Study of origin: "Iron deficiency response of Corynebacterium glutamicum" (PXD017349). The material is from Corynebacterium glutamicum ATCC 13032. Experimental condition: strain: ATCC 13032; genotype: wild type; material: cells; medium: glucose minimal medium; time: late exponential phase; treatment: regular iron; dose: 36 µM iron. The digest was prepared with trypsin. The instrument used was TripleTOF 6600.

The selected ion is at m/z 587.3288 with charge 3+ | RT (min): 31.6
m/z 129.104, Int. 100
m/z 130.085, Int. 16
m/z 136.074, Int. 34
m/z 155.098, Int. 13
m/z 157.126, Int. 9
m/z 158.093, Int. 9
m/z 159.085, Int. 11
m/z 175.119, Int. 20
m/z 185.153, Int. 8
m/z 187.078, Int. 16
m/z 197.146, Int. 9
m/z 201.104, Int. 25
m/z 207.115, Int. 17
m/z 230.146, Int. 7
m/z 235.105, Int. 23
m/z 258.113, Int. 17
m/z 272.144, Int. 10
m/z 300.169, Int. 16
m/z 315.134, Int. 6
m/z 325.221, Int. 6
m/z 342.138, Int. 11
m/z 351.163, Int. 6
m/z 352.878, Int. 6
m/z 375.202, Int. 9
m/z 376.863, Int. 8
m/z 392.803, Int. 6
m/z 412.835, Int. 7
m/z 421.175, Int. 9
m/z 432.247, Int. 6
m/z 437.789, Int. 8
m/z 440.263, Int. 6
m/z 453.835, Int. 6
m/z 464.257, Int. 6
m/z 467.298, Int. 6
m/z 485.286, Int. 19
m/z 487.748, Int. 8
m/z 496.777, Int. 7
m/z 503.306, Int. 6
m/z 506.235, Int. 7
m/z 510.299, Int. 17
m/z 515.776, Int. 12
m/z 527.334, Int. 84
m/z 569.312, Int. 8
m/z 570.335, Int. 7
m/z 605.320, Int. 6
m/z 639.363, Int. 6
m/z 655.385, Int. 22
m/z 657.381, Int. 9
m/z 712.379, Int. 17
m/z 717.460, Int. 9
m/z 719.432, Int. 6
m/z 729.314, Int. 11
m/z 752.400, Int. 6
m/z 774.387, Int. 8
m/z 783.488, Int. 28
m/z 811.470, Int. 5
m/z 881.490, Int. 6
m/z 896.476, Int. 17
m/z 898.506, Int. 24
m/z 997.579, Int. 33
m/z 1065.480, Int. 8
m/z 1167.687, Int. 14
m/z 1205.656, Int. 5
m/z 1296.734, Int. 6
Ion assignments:
y1: 175.119
y5: 527.334
y6: 655.385
y7: 783.488
y8: 898.506
y9: 997.579
y11: 1167.687
y12: 1296.734
b2: 230.146
b4: 464.257
y1-NH3: 158.093
y5-NH3: 510.299
y8-NH3: 881.490
b3-H2O: 375.202
int. YAEG: 421.175
imm Y: 136.074
Proposed peptide: TKYAEGIVDKQPAAIR
Estimated confidence: confident, 99%
Modifications: none
Calculated monoisotopic mass: 1758.9628 Da
Cleavages seen: 9 of 15
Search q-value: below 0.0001
Source protein: Hydroxyethylthiazole kinase (thiM, Q8NQH0)